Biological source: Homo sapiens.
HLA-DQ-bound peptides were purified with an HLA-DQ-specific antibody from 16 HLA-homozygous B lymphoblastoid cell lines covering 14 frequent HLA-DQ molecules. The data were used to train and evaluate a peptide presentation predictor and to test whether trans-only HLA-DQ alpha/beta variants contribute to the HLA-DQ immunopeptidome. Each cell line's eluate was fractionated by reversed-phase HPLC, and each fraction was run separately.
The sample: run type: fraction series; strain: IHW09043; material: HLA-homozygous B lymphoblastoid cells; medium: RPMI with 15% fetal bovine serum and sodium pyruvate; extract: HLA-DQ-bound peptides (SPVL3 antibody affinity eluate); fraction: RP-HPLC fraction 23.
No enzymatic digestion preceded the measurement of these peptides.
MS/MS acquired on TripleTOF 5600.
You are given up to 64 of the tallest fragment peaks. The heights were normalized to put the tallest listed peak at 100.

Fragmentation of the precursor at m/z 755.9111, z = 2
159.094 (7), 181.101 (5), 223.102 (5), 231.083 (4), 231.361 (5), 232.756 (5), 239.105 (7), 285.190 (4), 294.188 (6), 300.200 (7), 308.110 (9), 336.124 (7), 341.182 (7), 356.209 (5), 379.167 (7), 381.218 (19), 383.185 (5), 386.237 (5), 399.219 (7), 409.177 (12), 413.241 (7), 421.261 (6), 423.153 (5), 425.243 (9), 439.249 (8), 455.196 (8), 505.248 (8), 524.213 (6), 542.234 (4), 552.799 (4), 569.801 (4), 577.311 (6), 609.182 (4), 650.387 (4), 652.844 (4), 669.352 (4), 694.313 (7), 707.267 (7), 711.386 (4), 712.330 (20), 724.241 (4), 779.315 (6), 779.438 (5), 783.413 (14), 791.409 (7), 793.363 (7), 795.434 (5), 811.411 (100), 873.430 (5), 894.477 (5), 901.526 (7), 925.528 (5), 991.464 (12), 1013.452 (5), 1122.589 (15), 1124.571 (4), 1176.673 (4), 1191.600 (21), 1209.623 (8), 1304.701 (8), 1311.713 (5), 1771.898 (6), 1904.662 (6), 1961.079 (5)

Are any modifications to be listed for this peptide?
No modification to report.

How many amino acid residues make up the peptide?
The peptide has 15 residues.

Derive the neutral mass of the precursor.
The neutral mass is 1509.808 Da, from (m/z − 1.00728) × 2.

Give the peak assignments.
455.196: b4+
542.234: b5+
712.330: b7+
811.411: b8+
505.248: b10++
1122.589: b11+
1209.623: b12+
711.386: b14++
336.124: b3-H2O+
524.213: b5-H2O+
694.313: b7-H2O+
793.363: b8-H2O+
991.464: b10-H2O+
552.799: b11-H2O++
1191.600: b12-H2O+
1304.701: b13-H2O+
652.844: b13-H2O++
783.413: a8+
300.200: int(SIV)

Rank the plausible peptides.
DTHTSLGVPTLSIVA [high]

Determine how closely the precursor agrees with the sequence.
Using the theoretical m/z of 755.9092, one obtains an error of +2.5 ppm.

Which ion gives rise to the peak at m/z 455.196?
m/z 455.196 is due to b4+, that is, the first 4 residues (DTHT), charge 1+.

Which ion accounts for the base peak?
m/z 811.411 is labelled b8+, which refers to the first 8 residues (DTHTSLGV), charge 1+.

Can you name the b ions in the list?
b4, b5, b7, b8, b10, b11, b12 and b14.